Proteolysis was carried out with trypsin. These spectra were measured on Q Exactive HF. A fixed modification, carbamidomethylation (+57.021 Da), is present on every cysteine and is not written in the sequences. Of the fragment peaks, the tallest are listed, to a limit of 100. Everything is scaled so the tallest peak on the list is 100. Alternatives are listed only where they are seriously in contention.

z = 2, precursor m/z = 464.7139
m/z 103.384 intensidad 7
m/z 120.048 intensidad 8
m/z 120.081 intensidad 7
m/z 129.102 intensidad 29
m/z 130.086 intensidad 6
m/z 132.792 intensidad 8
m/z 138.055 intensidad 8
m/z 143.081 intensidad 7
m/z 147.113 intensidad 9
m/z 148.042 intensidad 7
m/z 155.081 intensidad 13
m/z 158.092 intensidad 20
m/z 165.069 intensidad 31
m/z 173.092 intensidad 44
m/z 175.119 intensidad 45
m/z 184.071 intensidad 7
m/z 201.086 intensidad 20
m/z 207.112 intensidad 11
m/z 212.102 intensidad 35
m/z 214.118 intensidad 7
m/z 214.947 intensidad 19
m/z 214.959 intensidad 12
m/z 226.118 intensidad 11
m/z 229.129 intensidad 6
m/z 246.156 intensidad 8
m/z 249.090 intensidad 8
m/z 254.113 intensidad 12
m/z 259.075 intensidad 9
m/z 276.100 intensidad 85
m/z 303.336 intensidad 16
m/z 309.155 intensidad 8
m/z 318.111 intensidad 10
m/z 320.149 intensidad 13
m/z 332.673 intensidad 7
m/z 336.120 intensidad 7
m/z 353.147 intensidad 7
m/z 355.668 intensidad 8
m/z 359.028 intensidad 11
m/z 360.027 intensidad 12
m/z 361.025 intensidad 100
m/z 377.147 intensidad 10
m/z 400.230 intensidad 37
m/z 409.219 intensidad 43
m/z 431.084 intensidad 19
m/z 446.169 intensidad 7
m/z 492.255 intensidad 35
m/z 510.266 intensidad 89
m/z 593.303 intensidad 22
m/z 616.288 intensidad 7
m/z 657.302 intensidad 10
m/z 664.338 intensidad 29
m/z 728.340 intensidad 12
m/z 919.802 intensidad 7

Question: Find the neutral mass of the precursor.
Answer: That works out to 927.413 Da: (m/z − 1.00728) × 2.

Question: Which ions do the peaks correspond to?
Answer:
ion	m/z
y1+ +R	175.119
y2+ +A	246.156
y3+ +Y	409.219
y4+ +T	510.266
y5+ +M(ox)	657.302
y6+ +A	728.340
b2+ +EA	201.086
y1-NH3+	158.092
y2-NH3+	229.129
y4-H2O+	492.255
y5-CH4SO+	593.303
y5-H2O++	320.149
y6-CH4SO+	664.338
y6-H2O++	355.668
b3-H2O+	254.113
a2+	173.092

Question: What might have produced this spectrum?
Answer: {"EAAM(ox)TYAR": "near certain"}